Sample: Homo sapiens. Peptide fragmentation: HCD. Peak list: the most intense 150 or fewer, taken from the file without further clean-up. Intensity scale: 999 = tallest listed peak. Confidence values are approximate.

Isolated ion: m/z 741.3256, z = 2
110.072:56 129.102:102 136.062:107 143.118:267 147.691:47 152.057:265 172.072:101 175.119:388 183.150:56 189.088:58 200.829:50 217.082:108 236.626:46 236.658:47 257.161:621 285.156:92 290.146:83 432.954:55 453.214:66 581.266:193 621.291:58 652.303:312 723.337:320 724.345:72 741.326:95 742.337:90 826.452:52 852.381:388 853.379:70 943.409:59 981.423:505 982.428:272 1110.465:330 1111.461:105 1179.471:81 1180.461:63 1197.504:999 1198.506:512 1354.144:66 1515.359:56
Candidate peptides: {"GGGISEEEAAQYDR": 0.99}
Modified residues: none
Elemental formula: C60H92N18O26
Monoisotopic mass: 1480.6430 Da
Mass error: -4.3 ppm
Matched intensity: 79%
Species: Homo sapiens
Observed mass: 1480.637 Da
Labelled peaks: 172.072 -> b3; 175.119 -> y1; 189.088 -> int(SE-CO); 217.082 -> int(SE); 257.161 -> a4; 285.156 -> b4; 290.146 -> y2; 453.214 -> y3; 581.266 -> y4; 652.303 -> y5; 723.337 -> y6; 724.345 -> y6 13C; 741.326 -> precursor^2+; 852.381 -> y7; 853.379 -> y7 13C; 981.423 -> y8; 982.428 -> y8 13C; 1110.465 -> y9; 1111.461 -> y9 13C; 1179.471 -> y10-H2O; 1197.504 -> y10; 1198.506 -> y10 13C